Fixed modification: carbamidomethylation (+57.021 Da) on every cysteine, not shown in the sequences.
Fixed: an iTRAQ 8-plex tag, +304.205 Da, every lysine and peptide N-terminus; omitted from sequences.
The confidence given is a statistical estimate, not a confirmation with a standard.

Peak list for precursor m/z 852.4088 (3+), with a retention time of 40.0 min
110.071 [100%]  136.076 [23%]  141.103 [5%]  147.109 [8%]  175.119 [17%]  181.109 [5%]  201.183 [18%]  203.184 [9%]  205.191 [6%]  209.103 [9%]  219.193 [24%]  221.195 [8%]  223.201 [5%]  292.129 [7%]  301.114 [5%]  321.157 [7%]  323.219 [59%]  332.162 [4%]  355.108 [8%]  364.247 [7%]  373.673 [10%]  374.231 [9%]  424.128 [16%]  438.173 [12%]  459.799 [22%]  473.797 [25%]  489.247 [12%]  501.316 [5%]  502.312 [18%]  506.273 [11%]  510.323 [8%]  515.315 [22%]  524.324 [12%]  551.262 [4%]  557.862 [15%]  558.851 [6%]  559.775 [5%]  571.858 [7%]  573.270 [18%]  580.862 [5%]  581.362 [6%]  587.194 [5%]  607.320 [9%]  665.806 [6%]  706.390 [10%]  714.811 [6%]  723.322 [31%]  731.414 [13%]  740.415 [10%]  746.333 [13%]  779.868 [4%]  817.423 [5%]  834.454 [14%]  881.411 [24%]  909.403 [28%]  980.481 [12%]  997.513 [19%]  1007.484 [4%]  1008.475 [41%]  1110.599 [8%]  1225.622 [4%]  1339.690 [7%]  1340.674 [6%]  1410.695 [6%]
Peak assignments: immonium H (110.071), immonium Y (136.076), y1 (175.119), internal HA-CO (181.109), internal HA (209.103), internal YQ (292.129), internal AND (301.114), y2-NH3 (321.157), internal PAY (332.162), internal HAND (438.173), y4-NH3 (489.247), y4 (506.273), b7++ (573.270), y5 (607.320), b9++ (665.806), y6 (706.390), b10-NH3++ (714.811), b10++ (723.322), b4 (746.333), b11++ (779.868), y7-NH3 (817.423), y7 (834.454), a5 (881.411), b5 (909.403), y8-NH3 (980.481), y8 (997.513), b6 (1008.475), y9 (1110.599), y10 (1225.622), y12 (1410.695)
Match: CPN(-nh3)SYVHANDIYQVTPAYR
Match confidence: favoured
Runners-up: n/a
Observed mass: 2554.205 Da

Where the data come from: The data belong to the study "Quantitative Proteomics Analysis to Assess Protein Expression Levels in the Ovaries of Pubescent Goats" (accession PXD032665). In terms of species, the sample is from Capra hircus. Recorded for this sample: strain: Anhui white goat; material: ovary; itraq mix: prepubertal and pubertal ovaries. Digestion of the proteins employed trypsin. Spectra were acquired on Q Exactive HF.